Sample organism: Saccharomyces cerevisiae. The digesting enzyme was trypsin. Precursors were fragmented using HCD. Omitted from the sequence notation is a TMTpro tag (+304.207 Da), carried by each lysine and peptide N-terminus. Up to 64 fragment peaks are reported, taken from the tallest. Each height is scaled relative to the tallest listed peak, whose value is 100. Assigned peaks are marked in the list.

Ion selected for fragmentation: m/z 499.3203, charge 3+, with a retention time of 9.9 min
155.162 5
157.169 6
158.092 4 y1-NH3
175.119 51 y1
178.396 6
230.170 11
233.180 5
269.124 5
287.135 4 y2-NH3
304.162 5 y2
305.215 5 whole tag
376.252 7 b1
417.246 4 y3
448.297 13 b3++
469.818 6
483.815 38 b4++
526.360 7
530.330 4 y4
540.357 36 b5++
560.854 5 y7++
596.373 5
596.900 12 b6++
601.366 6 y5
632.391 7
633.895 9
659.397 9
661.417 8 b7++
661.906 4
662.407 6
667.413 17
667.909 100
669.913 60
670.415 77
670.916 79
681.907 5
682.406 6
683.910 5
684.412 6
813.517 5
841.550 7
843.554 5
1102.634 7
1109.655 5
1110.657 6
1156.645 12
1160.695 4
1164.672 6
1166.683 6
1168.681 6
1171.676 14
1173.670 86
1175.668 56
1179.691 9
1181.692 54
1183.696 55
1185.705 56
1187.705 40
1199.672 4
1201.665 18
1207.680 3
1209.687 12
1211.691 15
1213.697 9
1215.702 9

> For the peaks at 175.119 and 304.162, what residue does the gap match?
The difference is 129.043, which corresponds to glutamate (E), residue mass 129.043.

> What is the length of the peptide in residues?
It contains 8 residues.

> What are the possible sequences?
ASKALIER
ID confidence: almost certain, 99%